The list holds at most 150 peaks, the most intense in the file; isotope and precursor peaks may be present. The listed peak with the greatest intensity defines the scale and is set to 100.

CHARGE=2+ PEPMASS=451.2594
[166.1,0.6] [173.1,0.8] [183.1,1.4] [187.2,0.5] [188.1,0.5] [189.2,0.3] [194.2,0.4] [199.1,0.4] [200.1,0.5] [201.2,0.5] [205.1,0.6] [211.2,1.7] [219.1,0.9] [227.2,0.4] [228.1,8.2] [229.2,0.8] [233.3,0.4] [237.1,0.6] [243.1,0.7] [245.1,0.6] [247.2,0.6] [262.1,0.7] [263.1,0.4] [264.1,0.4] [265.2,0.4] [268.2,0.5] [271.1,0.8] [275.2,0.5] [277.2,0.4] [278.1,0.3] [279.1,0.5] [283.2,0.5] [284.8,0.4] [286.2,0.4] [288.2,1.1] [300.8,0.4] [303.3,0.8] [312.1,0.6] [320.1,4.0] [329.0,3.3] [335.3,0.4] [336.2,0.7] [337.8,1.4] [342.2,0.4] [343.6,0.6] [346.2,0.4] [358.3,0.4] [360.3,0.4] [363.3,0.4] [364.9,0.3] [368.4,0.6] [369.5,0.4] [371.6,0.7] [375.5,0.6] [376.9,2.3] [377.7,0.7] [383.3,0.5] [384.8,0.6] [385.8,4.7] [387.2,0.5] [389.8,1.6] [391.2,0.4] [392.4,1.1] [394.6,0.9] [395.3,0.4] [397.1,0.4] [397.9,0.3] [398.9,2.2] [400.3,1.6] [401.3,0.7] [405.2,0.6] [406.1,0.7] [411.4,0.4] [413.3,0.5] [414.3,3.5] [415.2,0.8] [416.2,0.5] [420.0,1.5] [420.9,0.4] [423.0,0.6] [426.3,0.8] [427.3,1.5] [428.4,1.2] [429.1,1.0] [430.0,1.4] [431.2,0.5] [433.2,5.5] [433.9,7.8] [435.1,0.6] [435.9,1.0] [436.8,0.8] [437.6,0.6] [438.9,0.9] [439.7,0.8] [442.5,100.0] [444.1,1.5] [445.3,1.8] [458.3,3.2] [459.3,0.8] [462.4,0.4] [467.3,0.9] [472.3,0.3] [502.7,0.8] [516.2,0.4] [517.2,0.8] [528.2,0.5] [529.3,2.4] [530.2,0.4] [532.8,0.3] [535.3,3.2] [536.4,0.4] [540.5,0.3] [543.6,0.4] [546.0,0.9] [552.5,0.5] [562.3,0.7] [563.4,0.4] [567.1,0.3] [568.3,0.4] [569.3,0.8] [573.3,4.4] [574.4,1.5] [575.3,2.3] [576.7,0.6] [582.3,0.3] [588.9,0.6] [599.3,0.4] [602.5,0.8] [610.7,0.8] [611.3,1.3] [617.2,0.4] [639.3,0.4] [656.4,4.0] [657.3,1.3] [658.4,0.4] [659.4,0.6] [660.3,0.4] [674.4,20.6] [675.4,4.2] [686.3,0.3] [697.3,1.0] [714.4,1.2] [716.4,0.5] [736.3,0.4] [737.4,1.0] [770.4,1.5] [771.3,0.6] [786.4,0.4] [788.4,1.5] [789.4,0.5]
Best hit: LNTDGRLL (99%)
Mods: none; Formula: C38H68N12O13; Calculated monoisotopic mass: 900.5029 Da; Error: +1.5 ppm; Intensity explained: 53%; Backbone bonds with an ion: 3 of 7; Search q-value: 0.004; Protein match: Olfactomedin-4 (OLFM4, Q6UX06); Location: 293-300; Measured neutral mass: 900.504 Da; Specificity: one end was not made by the enzyme
Assignments: [(458.3, "y4"), (573.3, "y5"), (674.4, "y6"), (228.1, "b2"), (656.4, "y6-H2O"), (442.5, "parent-H2O²⁺"), (459.3, "y4 13C"), (574.4, "y5 13C"), (675.4, "y6 13C")]

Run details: The biological material was derived from Homo sapiens. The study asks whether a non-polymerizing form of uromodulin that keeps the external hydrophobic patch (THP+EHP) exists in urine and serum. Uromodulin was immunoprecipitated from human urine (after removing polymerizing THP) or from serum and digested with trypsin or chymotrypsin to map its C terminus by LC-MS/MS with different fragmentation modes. Conditions of this sample: method: Orbitrap Fusion Lumos, chymotrypsin digest, CID. Cleaved with chymotrypsin. MS2 fragmentation method: CID. Fragment m/z values are accurate only to about 0.5.